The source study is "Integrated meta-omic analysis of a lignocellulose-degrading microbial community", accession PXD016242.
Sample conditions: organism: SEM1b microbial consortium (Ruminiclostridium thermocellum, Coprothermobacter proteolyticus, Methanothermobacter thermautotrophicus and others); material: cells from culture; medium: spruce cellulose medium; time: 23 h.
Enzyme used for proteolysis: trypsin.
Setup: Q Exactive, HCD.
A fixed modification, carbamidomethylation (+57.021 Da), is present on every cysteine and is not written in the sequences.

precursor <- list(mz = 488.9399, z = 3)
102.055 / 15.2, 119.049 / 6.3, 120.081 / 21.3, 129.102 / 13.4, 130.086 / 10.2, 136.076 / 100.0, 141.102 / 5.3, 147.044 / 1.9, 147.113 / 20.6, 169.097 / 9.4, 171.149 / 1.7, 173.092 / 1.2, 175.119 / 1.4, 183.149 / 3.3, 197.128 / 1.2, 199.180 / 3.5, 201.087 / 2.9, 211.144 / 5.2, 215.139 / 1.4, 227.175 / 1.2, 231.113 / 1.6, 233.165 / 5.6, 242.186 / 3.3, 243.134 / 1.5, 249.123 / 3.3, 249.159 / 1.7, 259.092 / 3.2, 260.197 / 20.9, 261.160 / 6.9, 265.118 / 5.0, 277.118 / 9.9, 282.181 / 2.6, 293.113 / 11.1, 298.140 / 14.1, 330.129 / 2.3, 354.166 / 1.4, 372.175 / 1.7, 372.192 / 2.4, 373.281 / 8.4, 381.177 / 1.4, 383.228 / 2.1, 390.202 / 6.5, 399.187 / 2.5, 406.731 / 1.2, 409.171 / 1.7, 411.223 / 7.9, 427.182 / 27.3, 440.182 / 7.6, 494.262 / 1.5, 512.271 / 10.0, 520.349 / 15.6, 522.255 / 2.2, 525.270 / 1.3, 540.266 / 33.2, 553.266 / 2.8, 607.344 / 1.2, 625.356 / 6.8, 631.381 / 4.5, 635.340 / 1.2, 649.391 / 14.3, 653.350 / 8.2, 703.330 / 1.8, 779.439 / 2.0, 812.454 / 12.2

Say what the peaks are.
102.055 imm E, 120.081 imm F, 129.102 y1-H2O, 130.086 y1-NH3, 136.076 imm Y, 141.102 int(PA-CO), 147.113 y1, 169.097 int(PA), 173.092 int(AE-CO), 183.149 a2, 199.180 int(LL-CO), 201.087 int(AE), 211.144 b2, 215.139 int(EI-CO), 227.175 int(LL), 233.165 int(FL-CO), 242.186 y2-H2O, 243.134 int(EI), 249.123 int(EF-CO), 259.092 int(EE), 260.197 y2, 261.160 int(FL), 265.118 int(YE-CO), 277.118 int(EF), 282.181 b3, 293.113 int(YE), 298.140 int(PAE), 330.129 int(AEE), 354.166 int(EEI-H2O), 372.175 int(EEI), 372.192 int(EFL-H2O), 373.281 y3, 383.228 a4, 390.202 int(EFL), 406.731 y6++, 411.223 b4, 427.182 int(PAEE), 440.182 int(YEF), 512.271 a5, 520.349 y4, 522.255 b5-H2O, 540.266 b5, 553.266 int(IYEF), 625.356 a6, 631.381 y5-H2O, 635.340 b6-H2O, 649.391 y5, 653.350 b6, 703.330 int(PAEEIY), 812.454 y6

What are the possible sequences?
IPAEEIYEFLLK [0.99]

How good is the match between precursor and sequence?
By calculation the m/z is 488.9377, which means an error of +4.6 ppm.

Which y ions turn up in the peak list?
y1, y2, y3, y4, y5 and y6.

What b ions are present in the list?
b2, b3, b4, b5 and b6.

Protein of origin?
Glutamate--tRNA ligase (gltX, A3DD54, Acetivibrio thermocellus), residues 374 to 385.